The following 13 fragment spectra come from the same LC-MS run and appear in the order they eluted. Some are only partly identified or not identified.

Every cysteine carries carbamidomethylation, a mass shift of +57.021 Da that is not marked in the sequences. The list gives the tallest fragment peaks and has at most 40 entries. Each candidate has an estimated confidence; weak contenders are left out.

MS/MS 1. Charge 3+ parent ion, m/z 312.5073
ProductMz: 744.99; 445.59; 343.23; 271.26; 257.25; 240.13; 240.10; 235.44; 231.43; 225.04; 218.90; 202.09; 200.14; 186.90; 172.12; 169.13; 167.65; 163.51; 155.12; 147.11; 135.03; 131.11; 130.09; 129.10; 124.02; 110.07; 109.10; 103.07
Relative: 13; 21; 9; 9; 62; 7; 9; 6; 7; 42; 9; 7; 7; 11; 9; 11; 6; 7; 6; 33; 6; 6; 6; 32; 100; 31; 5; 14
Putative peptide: unassigned

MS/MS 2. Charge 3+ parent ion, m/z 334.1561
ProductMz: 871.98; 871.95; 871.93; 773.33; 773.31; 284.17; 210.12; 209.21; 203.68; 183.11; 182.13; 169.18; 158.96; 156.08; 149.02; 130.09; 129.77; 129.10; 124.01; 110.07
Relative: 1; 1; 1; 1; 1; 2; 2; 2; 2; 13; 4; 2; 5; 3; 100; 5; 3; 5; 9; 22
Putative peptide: QVNDEMHK
Probability: 75%
Next best: other (25%)
Ion assignments:
- 110.07: immonium H
- 129.10: y(1)-H2O
- 130.09: y(1)-NH3
- 210.12: b(2)-H2O
- 284.17: y(2)
- 773.33: y(6)

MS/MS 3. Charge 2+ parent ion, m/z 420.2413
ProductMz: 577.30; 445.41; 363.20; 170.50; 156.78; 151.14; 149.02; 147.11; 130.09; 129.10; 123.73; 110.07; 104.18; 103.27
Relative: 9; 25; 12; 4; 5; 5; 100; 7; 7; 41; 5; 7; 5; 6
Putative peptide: unidentified

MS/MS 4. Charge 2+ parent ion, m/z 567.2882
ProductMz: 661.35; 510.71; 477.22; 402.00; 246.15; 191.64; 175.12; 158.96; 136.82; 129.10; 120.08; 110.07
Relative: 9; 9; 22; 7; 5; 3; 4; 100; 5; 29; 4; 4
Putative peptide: unknown

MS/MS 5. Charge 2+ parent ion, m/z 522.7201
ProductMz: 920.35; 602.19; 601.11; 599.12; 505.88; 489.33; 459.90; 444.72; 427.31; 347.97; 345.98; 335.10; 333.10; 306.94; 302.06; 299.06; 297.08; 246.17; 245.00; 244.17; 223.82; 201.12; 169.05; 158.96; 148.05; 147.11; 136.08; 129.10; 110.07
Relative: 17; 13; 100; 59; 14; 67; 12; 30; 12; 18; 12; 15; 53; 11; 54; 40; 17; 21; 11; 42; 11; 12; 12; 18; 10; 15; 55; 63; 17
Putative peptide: no peptide assigned

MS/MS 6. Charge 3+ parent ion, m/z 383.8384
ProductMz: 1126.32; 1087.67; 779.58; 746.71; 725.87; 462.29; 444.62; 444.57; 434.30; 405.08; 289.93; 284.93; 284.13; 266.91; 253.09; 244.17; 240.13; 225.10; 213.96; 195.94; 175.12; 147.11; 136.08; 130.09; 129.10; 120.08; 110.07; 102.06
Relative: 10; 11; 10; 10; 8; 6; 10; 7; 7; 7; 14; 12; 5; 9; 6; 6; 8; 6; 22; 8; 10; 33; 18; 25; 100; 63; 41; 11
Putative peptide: unidentified

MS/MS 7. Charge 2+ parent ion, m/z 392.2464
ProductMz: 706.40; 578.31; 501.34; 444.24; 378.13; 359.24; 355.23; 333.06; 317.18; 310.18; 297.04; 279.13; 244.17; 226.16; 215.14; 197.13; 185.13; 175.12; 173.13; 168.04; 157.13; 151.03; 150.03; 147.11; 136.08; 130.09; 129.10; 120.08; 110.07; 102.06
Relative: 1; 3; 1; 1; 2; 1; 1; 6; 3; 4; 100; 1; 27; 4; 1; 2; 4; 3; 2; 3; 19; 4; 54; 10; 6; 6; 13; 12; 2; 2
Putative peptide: ALAQRPK
Probability: 25%
Next best: other (75%)
Ion assignments:
- 244.17: y(2)
- 157.13: a(2)
- 129.10: y(1)-H2O
- 147.11: y(1)
- 130.09: y(1)-NH3
- 185.13: b(2)
- 226.16: y(2)-H2O

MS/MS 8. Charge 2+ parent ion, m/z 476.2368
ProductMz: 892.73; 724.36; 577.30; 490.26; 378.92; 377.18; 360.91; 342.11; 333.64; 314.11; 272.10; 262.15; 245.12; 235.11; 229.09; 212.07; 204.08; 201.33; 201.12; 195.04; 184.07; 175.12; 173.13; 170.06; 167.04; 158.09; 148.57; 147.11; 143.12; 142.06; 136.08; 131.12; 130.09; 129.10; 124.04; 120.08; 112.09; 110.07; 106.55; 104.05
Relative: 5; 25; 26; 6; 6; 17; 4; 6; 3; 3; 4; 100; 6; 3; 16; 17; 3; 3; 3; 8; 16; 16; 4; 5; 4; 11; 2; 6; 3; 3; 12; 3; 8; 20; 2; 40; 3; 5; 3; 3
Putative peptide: no reliable match

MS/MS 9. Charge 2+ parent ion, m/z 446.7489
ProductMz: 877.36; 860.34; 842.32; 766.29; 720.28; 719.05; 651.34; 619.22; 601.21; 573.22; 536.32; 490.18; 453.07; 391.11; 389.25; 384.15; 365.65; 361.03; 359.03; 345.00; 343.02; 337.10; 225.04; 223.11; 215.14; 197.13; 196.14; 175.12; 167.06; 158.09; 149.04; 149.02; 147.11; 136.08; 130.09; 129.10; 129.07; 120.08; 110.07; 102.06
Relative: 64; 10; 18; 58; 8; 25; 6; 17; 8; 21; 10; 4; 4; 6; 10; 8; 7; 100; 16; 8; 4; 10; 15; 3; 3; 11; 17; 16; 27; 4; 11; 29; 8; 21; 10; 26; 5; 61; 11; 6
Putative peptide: QLDFTIR
Probability: 75%
Next best: other (25%)
Ion assignments:
- 120.08: immonium F
- 175.12: y(1)
- 389.25: y(3)
- 536.32: y(4)
- 651.34: y(5)
- 158.09: y(1)-NH3

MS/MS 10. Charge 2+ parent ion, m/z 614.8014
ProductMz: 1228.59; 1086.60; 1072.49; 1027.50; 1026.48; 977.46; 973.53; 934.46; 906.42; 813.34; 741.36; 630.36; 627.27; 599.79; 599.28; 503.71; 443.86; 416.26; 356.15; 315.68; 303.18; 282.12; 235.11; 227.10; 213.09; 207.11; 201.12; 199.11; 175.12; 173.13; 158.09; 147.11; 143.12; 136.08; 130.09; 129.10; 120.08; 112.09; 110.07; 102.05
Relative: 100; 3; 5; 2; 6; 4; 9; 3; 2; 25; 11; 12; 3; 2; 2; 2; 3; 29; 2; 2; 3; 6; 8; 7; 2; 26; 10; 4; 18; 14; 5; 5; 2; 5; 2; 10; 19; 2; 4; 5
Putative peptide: DPERGEEQIR
Probability: 30%
Next best: other (70%)
Ion assignments:
- 1228.59: precursor
- 416.26: y(3)
- 813.34: b(7)
- 175.12: y(1)
- 158.09: y(1)-NH3
- 102.05: immonium E
- 112.09: immonium R-NH3
- 213.09: b(2)

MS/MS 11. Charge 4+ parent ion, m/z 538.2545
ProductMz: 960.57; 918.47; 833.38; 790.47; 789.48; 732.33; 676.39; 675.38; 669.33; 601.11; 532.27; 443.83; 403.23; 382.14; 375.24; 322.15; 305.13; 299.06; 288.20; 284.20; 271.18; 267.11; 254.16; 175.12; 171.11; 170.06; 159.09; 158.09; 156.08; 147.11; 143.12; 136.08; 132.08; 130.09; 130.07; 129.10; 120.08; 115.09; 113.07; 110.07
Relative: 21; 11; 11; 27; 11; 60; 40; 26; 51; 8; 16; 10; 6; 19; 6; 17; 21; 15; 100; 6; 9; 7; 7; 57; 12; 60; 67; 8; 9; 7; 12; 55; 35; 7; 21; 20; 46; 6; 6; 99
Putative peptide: WYADPREYADTLHEDLR
Probability: 90%
Ion assignments:
- 288.20: y(2)
- 110.07: immonium H
- 159.09: immonium W
- 732.33: b(12)-H2O(2+)
- 175.12: y(1)
- 136.08: immonium Y
- 669.33: y(5)
- 382.14: int(HED)
- 322.15: a(2)
- 532.27: y(4)
- 271.18: y(2)-NH3
- 158.09: y(1)-NH3
- 267.11: int(HE)
- 254.16: int(PR)
- 403.23: y(3)

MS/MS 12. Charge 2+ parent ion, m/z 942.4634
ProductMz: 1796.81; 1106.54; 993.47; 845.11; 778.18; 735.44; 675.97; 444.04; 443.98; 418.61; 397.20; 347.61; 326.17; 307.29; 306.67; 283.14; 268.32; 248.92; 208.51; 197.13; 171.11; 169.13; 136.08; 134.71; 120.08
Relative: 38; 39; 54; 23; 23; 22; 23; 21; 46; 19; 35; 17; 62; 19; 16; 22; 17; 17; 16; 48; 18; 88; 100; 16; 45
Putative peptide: unidentified

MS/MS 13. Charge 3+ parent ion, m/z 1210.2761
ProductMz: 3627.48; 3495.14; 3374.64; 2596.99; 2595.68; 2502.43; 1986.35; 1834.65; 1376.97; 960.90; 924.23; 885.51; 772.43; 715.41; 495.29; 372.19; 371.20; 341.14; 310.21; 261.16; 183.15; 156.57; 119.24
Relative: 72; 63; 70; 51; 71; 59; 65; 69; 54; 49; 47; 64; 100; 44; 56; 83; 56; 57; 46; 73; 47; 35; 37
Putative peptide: NAPIVILDEATSYIDPENESIMQEAIGNLVQNK
Probability: 60%
Next best: other (40%)
Ion assignments:
- 772.43: y(7)
- 372.19: y(3)-NH3
- 261.16: y(2)
- 885.51: y(8)
- 341.14: int(PEN)
- 371.20: y(3)-H2O
- 495.29: b(5)
- 310.21: int(PIV)
- 715.41: y(6)

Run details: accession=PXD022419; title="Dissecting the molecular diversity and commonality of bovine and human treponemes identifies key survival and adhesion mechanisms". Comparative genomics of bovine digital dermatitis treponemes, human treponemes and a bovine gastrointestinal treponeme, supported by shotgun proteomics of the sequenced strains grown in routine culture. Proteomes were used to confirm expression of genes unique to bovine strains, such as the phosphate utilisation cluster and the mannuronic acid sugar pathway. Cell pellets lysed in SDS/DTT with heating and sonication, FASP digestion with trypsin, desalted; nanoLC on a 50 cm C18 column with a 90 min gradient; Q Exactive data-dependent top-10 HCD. Recorded for this sample: material: cell pellet. The peptides result from digestion with trypsin. Note that the instrument was Q Exactive.